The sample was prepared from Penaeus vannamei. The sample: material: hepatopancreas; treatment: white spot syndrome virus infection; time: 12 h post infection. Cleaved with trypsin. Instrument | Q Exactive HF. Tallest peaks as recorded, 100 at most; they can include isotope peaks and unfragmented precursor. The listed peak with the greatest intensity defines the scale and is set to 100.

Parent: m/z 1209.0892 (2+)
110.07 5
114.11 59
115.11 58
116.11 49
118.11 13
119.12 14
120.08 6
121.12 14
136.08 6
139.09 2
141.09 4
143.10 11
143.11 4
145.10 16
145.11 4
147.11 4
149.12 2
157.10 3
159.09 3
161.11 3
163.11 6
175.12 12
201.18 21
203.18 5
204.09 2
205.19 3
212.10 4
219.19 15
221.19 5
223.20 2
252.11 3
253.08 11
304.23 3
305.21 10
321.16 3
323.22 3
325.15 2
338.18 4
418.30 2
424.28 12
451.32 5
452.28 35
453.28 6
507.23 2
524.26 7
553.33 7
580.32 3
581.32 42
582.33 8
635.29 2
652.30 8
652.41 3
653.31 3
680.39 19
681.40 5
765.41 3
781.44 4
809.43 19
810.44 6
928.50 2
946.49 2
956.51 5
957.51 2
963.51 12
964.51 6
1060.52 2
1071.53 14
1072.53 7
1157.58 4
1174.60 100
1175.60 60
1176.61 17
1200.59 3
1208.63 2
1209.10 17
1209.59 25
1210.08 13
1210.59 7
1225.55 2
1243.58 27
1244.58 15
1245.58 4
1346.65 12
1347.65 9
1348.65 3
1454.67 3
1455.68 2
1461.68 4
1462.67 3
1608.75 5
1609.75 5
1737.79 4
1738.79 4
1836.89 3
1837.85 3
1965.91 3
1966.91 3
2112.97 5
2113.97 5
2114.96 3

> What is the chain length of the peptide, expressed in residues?
It has 17 residues.

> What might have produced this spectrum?
(itraq8)-FEVEFDGDPNPTIQWYR
Confidence in the match: 99%

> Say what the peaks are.
- reporter, 114.11
- reporter, 115.11
- reporter, 116.11
- reporter, 118.11
- reporter, 119.12
- reporter, 121.12
- Imm-Y, 136.08
- Imm-W, 159.09
- y1, 175.12
- internal PN, 212.10
- y2-NH3, 321.16
- y2, 338.18
- a1, 424.28
- b1, 452.28
- b1 isotope, 453.28
- y3-NH3, 507.23
- y3, 524.26
- a2, 553.33
- b2, 581.32
- b2 isotope, 582.33
- y4-NH3, 635.29
- b3, 680.39
- b3 isotope, 681.40
- y5, 765.41
- a4, 781.44
- b4, 809.43
- b4 isotope, 810.44
- y7-NH3, 946.49
- b5, 956.51
- b5 isotope, 957.51
- y7, 963.51
- y7 isotope, 964.51
- y8-NH3, 1060.52
- b6, 1071.53
- b6 isotope, 1072.53
- y9-NH3, 1157.58
- y9, 1174.60
- y9 isotope, 1175.60
- y9 2nd isotope, 1176.61
- parent^2, 1209.10
- parent^2 isotope, 1209.59
- parent^2 2nd isotope, 1210.08
- parent^2 3rd isotope, 1210.59
- b8, 1243.58
- b8 isotope, 1244.58
- b8 2nd isotope, 1245.58
- y11, 1346.65
- y11 isotope, 1347.65
- y11 2nd isotope, 1348.65
- b10, 1454.67
- b10 isotope, 1455.68
- y12, 1461.68
- y13, 1608.75
- y13 isotope, 1609.75
- y14, 1737.79
- y14 isotope, 1738.79
- y16, 1965.91
- y16 isotope, 1966.91

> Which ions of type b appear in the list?
b1, b2, b3, b4, b5, b6, b8 and b10.

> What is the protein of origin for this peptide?
I-connectin (C7M84_016128, A0A423SNX9), residues 1542 to 1558 (shared; other genes: 1).

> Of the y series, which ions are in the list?
y1, y2, y3, y5, y7, y9, y11, y12, y13, y14 and y16.

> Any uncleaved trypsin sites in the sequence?
The peptide contains none.